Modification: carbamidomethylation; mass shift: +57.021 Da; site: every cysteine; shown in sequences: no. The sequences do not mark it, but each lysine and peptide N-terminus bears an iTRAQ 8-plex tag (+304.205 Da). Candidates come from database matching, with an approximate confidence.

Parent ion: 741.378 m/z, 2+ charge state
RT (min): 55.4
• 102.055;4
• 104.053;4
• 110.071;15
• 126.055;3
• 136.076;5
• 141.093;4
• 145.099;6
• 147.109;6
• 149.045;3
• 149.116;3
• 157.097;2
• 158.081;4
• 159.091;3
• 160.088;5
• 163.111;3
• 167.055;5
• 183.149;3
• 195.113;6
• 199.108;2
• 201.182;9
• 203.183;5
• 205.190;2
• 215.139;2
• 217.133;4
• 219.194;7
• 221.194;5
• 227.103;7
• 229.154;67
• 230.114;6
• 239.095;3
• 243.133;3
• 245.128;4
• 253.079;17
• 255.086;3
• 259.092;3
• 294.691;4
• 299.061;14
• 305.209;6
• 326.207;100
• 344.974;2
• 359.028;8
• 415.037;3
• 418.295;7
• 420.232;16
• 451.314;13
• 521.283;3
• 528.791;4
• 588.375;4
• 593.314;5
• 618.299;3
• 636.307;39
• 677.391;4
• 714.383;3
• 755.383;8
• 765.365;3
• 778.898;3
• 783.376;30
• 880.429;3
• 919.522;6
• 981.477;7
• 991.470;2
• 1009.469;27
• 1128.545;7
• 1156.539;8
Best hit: DTDFPEFPPI (confidence 99%)
Modifications: only the fixed ones; Theoretical neutral mass: 1480.7393 Da; Intensity explained: 62%; Cleavages seen: 8 of 9; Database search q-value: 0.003; Neutral mass: 1480.741 Da
What each peak is: y2 229.154, y3 326.207, b1 420.232, b2 521.283, b3 636.307, b4 783.376, b5 880.429, b6 1009.469, b7 1156.539, b3-H2O 618.299, b4-H2O 765.365, b6-H2O 991.470, a4 755.383, a6 981.477, a7 1128.545, PP internal 195.113, PE-CO internal 199.108, FP-CO internal 217.133, PE internal 227.103, FP internal 245.128, E immonium 102.055, whole tag 305.209

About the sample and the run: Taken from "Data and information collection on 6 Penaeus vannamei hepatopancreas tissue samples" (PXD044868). The material is from Penaeus vannamei. The proteins underwent trypsin digestion. What were the spectra measured on? Q Exactive HF.